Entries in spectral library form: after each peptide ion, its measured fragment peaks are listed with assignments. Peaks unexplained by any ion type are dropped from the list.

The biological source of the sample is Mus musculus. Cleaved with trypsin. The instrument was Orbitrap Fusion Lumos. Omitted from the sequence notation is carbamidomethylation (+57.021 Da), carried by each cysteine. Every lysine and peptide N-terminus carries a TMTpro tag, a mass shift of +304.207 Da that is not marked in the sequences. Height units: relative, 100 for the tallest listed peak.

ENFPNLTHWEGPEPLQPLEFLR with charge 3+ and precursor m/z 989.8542
<peaks>
- 110.072  100 imm H
- 120.082  19 imm F
- 159.093  10 imm W
- 175.121  21 y1
- 212.104  20 int PN
- 239.114  10 int TH
- 324.149  10 int HW
- 434.258  13 b1
- 435.275  9 y3
- 548.301  20 b2
- 620.330  11 b8-H2O++
- 667.382  17 a3
- 695.370  80 b3
- 774.453  22 y6
- 906.463  39 b5
- 1019.542  16 b6
- 1102.569  17 b7-H2O
- 1103.590  11 b7-NH3
- 1112.642  42 y9
- 1120.608  22 b7
- 1338.740  16 y11
- 1395.768  32 y12
- 1396.778  37 y12 13C
- 1524.798  17 y13
</peaks>
Confidence in the match: 99%

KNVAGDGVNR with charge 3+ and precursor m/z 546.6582
<peaks>
- 112.087  6 imm R-NH3
- 158.093  8 y1-NH3
- 175.120  28 y1
- 272.137  14 y2-NH3
- 305.217  6 whole tag
- 369.265  3 b1++
- 426.285  9 b2++
- 428.226  5 y4-NH3
- 445.254  100 y4
- 475.819  5 b3++
- 511.342  3 b4++
- 560.281  3 y5
- 597.360  9 b6++
- 617.301  8 y6
- 625.877  13 b7++
- 688.342  13 y7
- 732.420  3 b9++
- 787.412  6 y8
- 901.458  12 y9
</peaks>
Confidence in the match: 99%